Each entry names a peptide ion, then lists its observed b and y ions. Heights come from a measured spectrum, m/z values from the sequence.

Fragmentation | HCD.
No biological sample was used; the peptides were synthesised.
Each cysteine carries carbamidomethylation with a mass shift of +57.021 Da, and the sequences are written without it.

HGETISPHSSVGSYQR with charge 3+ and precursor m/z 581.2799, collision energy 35
175.119	38	y1
195.088	34	b2
425.178	13	b4
430.206	26	b8++
473.723	24	b9++
510.746	14	y9++
517.239	16	b10++
538.262	19	b5
553.273	22	y4
559.273	38	y10++
610.294	54	y5
625.294	35	b6
709.363	31	y6
796.395	51	y7
802.887	20	y15++
883.427	100	y8
1020.486	23	y9
1117.538	18	y10

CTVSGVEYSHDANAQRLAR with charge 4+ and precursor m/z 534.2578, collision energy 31
175.119	14	y1
262.086	34	b2
359.240	3	y3
361.154	7	b3
384.539	9	y10+++
413.550	9	y11+++
450.262	25	y8++
467.904	12	y12+++
507.776	33	y9++
510.918	21	y13+++
543.941	15	y14+++
562.948	35	y15+++
576.305	40	y10++
591.959	100	y16+++
619.821	82	y11++
624.982	24	y17+++
701.353	92	y12++
765.874	99	y13++
815.408	8	y14++
843.919	28	y15++
887.435	51	y16++
899.517	3	y8

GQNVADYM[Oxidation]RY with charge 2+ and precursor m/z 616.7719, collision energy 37
182.081	1	y1
186.087	100	b2
300.130	46	b3
338.182	10	y2
399.199	5	b4
467.210	2	y7++
470.236	1	b5
485.218	8	y3
648.281	20	y4
763.308	13	y5
834.345	29	y6
933.413	4	y7
1047.456	5	y8

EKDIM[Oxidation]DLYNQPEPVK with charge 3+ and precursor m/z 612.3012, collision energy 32
147.113	25	y1
246.181	5	y2
258.145	3	b2
285.168	11	y5++
343.234	71	y3
373.172	4	b3
374.663	4	b6++
472.277	6	y4
486.256	5	b4
487.751	1	y8++
569.329	100	y5
569.758	2	b9++
633.291	5	b5
633.787	2	b10++
697.388	6	y6
748.318	39	b6
789.379	2	y13++
811.431	43	y7
861.402	23	b7
974.494	27	y8
1024.466	8	b8
1138.509	4	b9
1202.605	3	y10

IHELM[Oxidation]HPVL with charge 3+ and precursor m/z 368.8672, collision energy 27
132.102	100	y1
233.145	12	y4++
251.150	74	b2
328.223	4	y3
380.193	40	b3
389.189	78	b6++
437.716	22	b7++
487.250	24	b8++
493.277	15	b4
640.312	32	b5
777.371	90	b6

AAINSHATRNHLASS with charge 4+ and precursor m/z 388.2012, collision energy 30
106.050	100	y1
143.081	60	b2
193.082	86	y2
256.166	6	b3
264.119	7	y3
365.188	9	y10+++
391.867	10	b11+++
429.562	7	b12+++
518.768	12	b10++
547.279	28	y10++
587.297	67	b11++
590.794	18	y11++
643.839	22	b12++
647.816	78	y12++
704.358	10	y13++
885.454	8	y8
956.491	20	y9
1036.528	9	b10